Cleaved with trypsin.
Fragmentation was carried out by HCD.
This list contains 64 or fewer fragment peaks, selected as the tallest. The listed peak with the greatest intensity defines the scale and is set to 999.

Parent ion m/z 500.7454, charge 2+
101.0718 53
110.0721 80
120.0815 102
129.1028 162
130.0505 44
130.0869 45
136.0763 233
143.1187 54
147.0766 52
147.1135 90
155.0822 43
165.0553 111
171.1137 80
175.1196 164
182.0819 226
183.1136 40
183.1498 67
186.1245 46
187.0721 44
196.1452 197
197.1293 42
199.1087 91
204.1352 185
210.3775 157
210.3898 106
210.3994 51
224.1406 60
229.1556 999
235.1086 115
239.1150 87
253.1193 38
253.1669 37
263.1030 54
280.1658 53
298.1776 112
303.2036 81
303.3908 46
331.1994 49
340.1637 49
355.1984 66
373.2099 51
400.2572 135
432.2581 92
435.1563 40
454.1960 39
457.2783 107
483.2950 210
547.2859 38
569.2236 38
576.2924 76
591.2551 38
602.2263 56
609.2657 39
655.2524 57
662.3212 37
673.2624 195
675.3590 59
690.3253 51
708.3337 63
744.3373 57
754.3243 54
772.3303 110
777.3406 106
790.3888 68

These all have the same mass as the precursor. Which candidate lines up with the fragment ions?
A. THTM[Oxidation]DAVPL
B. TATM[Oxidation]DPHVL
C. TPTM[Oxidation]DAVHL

Chosen: A (THTM[Oxidation]DAVPL).

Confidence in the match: 99%
Ions assigned:
229.1556,y(2)
239.1150,b(2)
340.1637,b(3)
602.2263,b(5)
673.2624,b(6)
772.3303,b(7)
609.2657,b(6)-64
655.2524,b(6)-18
708.3337,b(7)-64
754.3243,b(7)-18
744.3373,a(7)
435.1563,internal-TM[Oxidation]DA
110.0721,H immonium